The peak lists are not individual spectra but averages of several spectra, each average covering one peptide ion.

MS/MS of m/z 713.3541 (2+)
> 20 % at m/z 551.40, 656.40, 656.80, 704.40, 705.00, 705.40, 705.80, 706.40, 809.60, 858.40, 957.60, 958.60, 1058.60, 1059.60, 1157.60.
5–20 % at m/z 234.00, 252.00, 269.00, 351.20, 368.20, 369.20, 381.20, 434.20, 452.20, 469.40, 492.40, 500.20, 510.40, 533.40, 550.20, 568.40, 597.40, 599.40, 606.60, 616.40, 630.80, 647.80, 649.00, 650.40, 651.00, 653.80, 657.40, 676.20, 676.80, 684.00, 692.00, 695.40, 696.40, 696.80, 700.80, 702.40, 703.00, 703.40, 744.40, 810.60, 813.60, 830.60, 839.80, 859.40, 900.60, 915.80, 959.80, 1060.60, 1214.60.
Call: NPGVTVNFSEFSK, almost certain, 99%
Modified residues: none; Chemical formula: C64H96N16O21; Theoretical neutral mass: 1424.6936 Da; Intensity explained: 47%; Backbone bonds with an ion: 10 of 12
Fragment annotation: 351.20 is b4-NH3, 368.20 is b4, 381.20 is y3, 452.20 is b5-NH3, 469.40 is b5, 510.40 is y4, 551.40 is b6-NH3, 568.40 is b6, 597.40 is y5, 656.40 is y12^2, 704.40 is prec-H2O^2, 744.40 is y6, 858.40 is y7, 859.40 is y7+i, 957.60 is y8, 958.60 is y8+i, 1058.60 is y9, 1059.60 is y9+i, 1157.60 is y10, 1214.60 is y11

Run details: The sample was obtained from Danio rerio. Spectra were acquired by CID fragmentation. Expect fragment mass errors of up to 0.5 m/z.